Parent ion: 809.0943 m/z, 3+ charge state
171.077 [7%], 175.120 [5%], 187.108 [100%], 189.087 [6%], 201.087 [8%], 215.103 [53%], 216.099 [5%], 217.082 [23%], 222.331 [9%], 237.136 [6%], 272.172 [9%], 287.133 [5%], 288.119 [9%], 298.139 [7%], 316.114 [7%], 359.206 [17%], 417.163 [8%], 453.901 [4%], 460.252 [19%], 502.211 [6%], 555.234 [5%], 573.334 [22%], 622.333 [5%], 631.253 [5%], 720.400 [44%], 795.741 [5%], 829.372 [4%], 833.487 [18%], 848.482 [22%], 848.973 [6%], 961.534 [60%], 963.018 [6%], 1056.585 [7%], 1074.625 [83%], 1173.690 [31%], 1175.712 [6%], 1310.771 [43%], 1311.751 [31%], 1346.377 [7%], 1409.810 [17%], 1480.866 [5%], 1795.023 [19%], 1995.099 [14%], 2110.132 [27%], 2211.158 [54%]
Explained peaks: y1 (175.120); y2 (272.172); y3 (359.206); y4 (460.252); y5 (573.334); y6 (720.400); y7 (833.487); y8 (961.534); y9 (1074.625); y10 (1173.690); y11 (1310.771); y12 (1409.810); y13 (1480.866); y15^2+ (848.482); y16 (1795.023); y18 (1995.099); y19 (2110.132); y20 (2211.158); b2 (215.103); b5 (502.211); b6 (631.253); b3-H2O (298.139); a2 (187.108); int TS-H2O (171.077); int TS (189.087); int AE (201.087); int SQ (216.099); int TD (217.082); int VH (237.136); int SQA (287.133); int TDA (288.119); int DAE (316.114); int TDAE (417.163)
Peptide call: DVTDAEVSQAVHVLQLFLTSPR
ID confidence: very high
Monoisotopic mass: 2424.2649 Da | Bonds covered: 19 of 21 | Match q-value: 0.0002 | Neutral mass: 2424.261 Da

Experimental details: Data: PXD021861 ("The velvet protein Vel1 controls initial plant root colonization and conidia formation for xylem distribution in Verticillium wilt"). The sample was taken from Verticillium dahliae JR2. Conditions of this sample: strain: JR2; material: mycelium; medium: potato dextrose medium; time: 72 h growth; extract: GFP-Trap affinity pull-down. Digestion enzyme: trypsin. Instrument = Q Exactive HF. Fragment peaks have been charge-reduced to 1+ wherever their charge could be determined.